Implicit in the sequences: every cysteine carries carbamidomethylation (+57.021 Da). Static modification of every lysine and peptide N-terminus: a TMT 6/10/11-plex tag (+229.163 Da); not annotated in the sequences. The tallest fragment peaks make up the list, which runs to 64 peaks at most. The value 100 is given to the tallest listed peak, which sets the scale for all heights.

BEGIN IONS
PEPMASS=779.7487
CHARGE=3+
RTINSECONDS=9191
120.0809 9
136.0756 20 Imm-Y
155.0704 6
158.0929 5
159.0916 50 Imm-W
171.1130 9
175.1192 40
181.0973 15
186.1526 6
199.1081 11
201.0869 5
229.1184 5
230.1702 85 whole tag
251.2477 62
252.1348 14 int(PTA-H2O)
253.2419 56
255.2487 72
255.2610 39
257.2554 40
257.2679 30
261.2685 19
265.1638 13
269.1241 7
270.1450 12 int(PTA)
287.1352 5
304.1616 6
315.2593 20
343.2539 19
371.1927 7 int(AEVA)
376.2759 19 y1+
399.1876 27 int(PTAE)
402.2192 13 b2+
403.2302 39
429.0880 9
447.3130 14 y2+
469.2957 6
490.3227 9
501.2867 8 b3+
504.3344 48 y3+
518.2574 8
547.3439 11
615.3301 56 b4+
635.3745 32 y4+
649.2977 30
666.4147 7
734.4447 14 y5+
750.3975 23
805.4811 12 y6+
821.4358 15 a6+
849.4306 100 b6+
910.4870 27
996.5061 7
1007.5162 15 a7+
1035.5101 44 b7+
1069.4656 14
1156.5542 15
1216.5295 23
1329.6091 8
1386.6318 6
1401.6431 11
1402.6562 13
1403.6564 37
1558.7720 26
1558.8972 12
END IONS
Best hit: GDVNYAWPTAEVAVMGAK (confidence 99%)
Molecular formula: C100[13C]8H167N23[15N]2O30S; Order taken from the database: G1-D2, Y5-A6, P8-V12
Probably co-isolated: LFGFTDMDVER (2+), giving y1+ 175.1192, y2+ 304.1616, y3+ 403.2302, b2+ 490.3227, y4+ 518.2574, b3+ 547.3439, y5+ 649.2977, b6+ 910.4870, y9+ 1069.4656, b8+ 1156.5542, y10+ 1216.5295

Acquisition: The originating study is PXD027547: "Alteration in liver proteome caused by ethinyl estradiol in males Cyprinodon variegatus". The biological source of the sample is Cyprinodon variegatus. Digestion of the proteins employed trypsin. Which instrument? LTQ Orbitrap Elite.